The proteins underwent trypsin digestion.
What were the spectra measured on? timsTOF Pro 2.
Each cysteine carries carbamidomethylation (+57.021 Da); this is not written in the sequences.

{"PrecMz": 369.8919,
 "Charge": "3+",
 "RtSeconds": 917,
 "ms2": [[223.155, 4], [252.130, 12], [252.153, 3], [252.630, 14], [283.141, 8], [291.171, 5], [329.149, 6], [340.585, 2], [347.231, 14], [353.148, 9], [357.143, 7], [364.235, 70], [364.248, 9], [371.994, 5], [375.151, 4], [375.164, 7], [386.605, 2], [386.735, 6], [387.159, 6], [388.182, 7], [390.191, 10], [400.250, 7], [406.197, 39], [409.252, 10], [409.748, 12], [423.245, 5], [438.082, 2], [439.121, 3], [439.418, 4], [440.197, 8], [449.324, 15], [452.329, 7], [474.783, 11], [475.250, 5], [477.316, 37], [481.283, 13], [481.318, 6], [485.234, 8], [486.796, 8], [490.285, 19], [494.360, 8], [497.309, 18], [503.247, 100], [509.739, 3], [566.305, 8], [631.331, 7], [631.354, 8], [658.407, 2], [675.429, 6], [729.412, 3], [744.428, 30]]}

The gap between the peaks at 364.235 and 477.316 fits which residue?
gap=113.081; residue=leucine or isoleucine (L/I); residue mass=113.084

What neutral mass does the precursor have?
It comes to 1106.654 Da, via (m/z − 1.00728) × 3.

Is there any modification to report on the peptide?
Yes, modified as follows: deamidation on N7.

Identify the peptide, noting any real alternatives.
HLILKPN[Deamidated]GSK
Est. probability: 95%
Could also be: none found

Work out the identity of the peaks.
223.155 is a2+, 252.130 is y5++, 291.171 is y3+, 357.143 is internal PN[Deamidated]GS, 364.235 is b3+, 388.182 is y4-H2O+, 400.250 is b7-H2O++, 406.197 is y4+, 409.252 is b7++, 449.324 is a4+, 477.316 is b4+, 481.283 is b9++, 485.234 is y5-H2O+, 503.247 is y5+, 631.331 is y6+, 744.428 is y7+